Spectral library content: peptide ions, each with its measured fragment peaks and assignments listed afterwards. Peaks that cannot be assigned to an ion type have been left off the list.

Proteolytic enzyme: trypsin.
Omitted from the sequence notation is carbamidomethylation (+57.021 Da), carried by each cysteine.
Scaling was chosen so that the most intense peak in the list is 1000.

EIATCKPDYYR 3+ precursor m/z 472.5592
-----
102.055 77 a1,
133.043 112 immonium C(cam),
136.076 87 immonium Y,
175.119 139 y1,
215.139 310 a2,
225.123 61 b2-H2O,
338.182 43 y2,
357.166 41 y5^2+,
421.213 61 y6^2+,
501.246 212 y3,
551.751 128 y8^2+,
578.266 112 y9-H2O^2+,
587.272 78 y9^2+,
616.269 84 y4,
713.324 1000 y5,
841.420 134 y6,
1001.449 56 y7
-----
Conf.: confident, 99%

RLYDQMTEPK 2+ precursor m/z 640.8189
-----
102.055 39 immonium E,
129.102 182 y1-H2O,
130.086 61 y1-NH3,
136.076 16 immonium Y,
147.113 138 y1,
226.155 196 y2-H2O,
227.139 14 y2-NH3,
244.165 1000 y2,
355.197 137 y3-H2O,
404.193 11 b6^2+,
433.255 12 b3,
445.713 30 b7-H2O^2+,
446.208 12 b7-NH3^2+,
454.718 32 b7^2+,
474.255 34 y4,
531.257 16 b4-NH3,
548.282 322 b4,
631.816 65 precursor-H2O^2+,
632.308 112 precursor-NH3^2+,
676.339 147 b5,
716.330 11 y6-NH3,
733.355 58 y6,
779.385 36 a6,
807.379 79 b6,
848.378 10 y7,
880.435 64 a7,
890.419 86 b7-H2O,
908.428 89 b7,
1009.476 339 a8,
1019.459 46 b8-H2O,
1020.448 61 b8-NH3,
1037.471 772 b8
-----
Conf.: confident, 99%

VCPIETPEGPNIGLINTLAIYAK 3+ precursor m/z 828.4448
-----
129.102 285 y1-H2O,
136.075 527 immonium Y,
143.118 85 internal IG-CO,
147.112 302 y1,
171.112 68 internal IG,
183.149 406 internal PI-CO,
187.144 72 internal TL-CO,
197.128 91 internal TL-H2O,
200.139 146 y2-H2O,
201.123 192 y2-NH3,
211.143 237 internal PI,
212.103 258 internal PN,
215.138 73 internal TL,
216.098 75 internal NT,
218.149 207 y2,
228.133 90 internal NI,
232.110 254 a2,
243.133 148 internal IE,
260.105 757 b2,
269.124 87 internal GPN,
329.181 76 internal INT,
340.185 498 internal PIE,
371.174 71 internal CPI,
381.212 595 y3,
400.217 156 internal NTLA,
441.232 375 internal PIET,
470.239 73 b4,
494.296 264 y4,
495.217 242 internal PEGPN,
500.216 67 internal CPIE,
565.334 359 y5,
599.284 216 b5,
608.301 333 internal PEGPNI,
667.327 77 internal PIETPE,
678.416 203 y6,
682.318 85 b6-H2O,
700.330 289 b6,
779.460 303 y7,
892.498 325 y17^2+,
893.503 856 y8,
1006.589 482 y9,
1119.675 86 y10,
1159.668 72 y11-NH3,
1176.692 1000 y11,
1194.533 80 b11,
1289.777 82 y12
-----
Conf.: confident, 99%

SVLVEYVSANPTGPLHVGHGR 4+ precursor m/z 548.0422
-----
110.071 560 immonium H,
136.075 866 immonium Y,
159.112 1000 a2,
175.119 548 y1,
187.107 610 b2,
300.191 235 b3,
342.202 141 internal LVE,
376.539 206 y11^3+,
426.220 397 y4,
465.255 316 y9^2+,
515.780 341 y10^2+,
525.288 275 y5,
555.302 251 y11-H2O^2+,
564.305 933 y11^2+,
621.325 166 y12^2+,
662.343 338 y6,
872.483 170 y8,
929.504 217 y9,
1127.602 178 y11
-----
Conf.: confident, 99%